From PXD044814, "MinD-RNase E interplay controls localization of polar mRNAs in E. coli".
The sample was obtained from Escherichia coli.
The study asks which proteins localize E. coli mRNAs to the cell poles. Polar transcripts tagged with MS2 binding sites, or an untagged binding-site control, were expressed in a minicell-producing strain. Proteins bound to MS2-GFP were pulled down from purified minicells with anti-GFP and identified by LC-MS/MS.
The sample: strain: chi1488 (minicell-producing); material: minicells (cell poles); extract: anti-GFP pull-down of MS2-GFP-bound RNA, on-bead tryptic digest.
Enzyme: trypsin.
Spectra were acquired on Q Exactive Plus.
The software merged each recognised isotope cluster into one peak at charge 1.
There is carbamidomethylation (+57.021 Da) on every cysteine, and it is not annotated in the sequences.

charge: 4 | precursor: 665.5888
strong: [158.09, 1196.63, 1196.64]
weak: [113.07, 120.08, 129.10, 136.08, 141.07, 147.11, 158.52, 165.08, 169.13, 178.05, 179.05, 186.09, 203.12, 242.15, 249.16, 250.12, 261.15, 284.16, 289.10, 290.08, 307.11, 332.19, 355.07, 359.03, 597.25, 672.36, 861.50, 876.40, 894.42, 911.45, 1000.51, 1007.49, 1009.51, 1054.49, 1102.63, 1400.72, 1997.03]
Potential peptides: {"NADTKLPNGANYGFPVSTMHIVANK": 0.90}
Monoisotopic mass: 2658.3224 Da
Explained intensity: 59%
Cleavages seen: 9 of 24
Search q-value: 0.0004
Protein's organism: Escherichia coli
Residues whose order the peaks leave open: N1-A2, D3-G9, A10-Y12, P15-V16, S17-V22
Annotation: 1196.64 [y(11)]; 158.09 [a(2)]; 136.08 [Y immonium]; 120.08 [F immonium]; 186.09 [b(2)]; 1000.51 [y(9)]; 129.10 [y(1)-H2O]; 1400.72 [y(13)]; 894.42 [b(9)-NH3]; 261.15 [y(2)]; 147.11 [y(1)]; 911.45 [b(9)]; 332.19 [y(3)]; 672.36 [y(12)++]; 284.16 [PVS internal]